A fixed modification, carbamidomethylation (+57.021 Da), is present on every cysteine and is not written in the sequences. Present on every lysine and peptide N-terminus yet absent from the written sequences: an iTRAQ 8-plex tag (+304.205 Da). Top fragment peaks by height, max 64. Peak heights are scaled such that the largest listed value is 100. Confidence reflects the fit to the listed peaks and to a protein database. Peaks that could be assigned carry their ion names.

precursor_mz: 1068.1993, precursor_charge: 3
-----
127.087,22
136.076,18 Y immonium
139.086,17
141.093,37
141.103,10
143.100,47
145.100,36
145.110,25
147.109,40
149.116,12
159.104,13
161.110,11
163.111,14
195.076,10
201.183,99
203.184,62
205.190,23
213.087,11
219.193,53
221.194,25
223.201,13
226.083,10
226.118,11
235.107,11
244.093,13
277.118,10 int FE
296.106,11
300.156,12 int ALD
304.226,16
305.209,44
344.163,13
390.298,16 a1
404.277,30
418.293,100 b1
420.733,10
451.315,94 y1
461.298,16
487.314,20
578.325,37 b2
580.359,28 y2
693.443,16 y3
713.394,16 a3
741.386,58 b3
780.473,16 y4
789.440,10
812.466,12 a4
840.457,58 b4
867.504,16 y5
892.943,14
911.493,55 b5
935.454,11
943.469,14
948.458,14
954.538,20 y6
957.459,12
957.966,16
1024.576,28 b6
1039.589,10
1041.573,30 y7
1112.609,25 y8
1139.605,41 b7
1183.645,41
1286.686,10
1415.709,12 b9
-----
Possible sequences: {"LCYVALDFEQEM(ox)ATVASSSSLEK": 0.99}
Modifications: oxidation on M12 | Monoisotopic mass: 3201.6035 Da | Matched intensity: 43% | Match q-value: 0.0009 | Source protein: POTE ankyrin domain family member F (POTEF, A5A3E0) | Protein positions: 916-938 | Organism: Homo sapiens | Measured neutral mass: 3201.576 Da

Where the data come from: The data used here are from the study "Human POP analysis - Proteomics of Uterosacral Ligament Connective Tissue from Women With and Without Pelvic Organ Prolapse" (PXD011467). Derived from Homo sapiens. Sample details: material: uterosacral ligament connective tissue. Digestion protease: trypsin. Note that the instrument was Q Exactive.